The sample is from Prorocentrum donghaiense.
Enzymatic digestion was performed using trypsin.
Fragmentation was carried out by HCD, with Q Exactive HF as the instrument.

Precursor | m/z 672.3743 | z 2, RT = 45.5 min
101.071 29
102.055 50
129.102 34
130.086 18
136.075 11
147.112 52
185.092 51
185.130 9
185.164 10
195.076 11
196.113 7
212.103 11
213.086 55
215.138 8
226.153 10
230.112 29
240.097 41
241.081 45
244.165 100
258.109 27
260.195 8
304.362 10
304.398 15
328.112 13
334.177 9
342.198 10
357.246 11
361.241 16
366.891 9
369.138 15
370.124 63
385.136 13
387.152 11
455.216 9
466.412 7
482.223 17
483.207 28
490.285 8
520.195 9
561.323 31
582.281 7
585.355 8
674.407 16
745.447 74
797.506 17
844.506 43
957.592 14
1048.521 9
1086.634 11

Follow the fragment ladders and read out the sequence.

A neutral mass of 1342.734 Da follows from the precursor at m/z 672.3743 with charge 2+.

y ladder, starting at 19.018 for water plus a proton, read from the C-terminus:
y1 147.112: +128.094 = K
y2 260.195: +113.083 = L/I
y3 361.241: +101.046 = T
y4 490.285: +129.044 = E
y5 561.323: +71.038 = A
y6 674.407: +113.084 = L/I
y7 745.447: +71.040 = A
y8 844.506: +99.059 = V
y9 957.592: +113.086 = L/I
y10 1086.634: +129.042 = E
Mass difference, last y ion to MH+: 257.11 = maybe A + W, or E + Q; order not shown

For the b series, read from the N-terminus and start from a proton (1.007):
b2 258.109: +257.102 = maybe A + W, or E + Q; order not shown
b3 387.152: +129.043 = E

The steps fix <257.102>ELVALAETLK, where a mass stands for residues that they leave open. L = Leu or Ile.

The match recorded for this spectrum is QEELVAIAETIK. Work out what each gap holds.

QE weighs 257.101, for the gap of 257.102.
Whole peptide: calculated 1342.734 Da, measured 1342.734.

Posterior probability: 0.99
Ions assigned: 101.071: a_1, 102.055: immonium E, 129.102: y_1-H2O, 130.086: y_1-NH3, 147.112: y_1, 215.138: internal-TI, 230.112: a_2, 240.097: b_2-H2O, 241.081: b_2-NH3, 258.109: b_2, 260.195: y_2, 342.198: internal-ELV, 361.241: y_3, 369.138: b_3-H2O, 370.124: b_3-NH3, 387.152: b_3, 482.223: b_4-H2O, 483.207: b_4-NH3, 490.285: y_4, 561.323: y_5, 582.281: b_5-NH3, 674.407: y_6, 745.447: y_7, 844.506: y_8, 957.592: y_9, 1086.634: y_10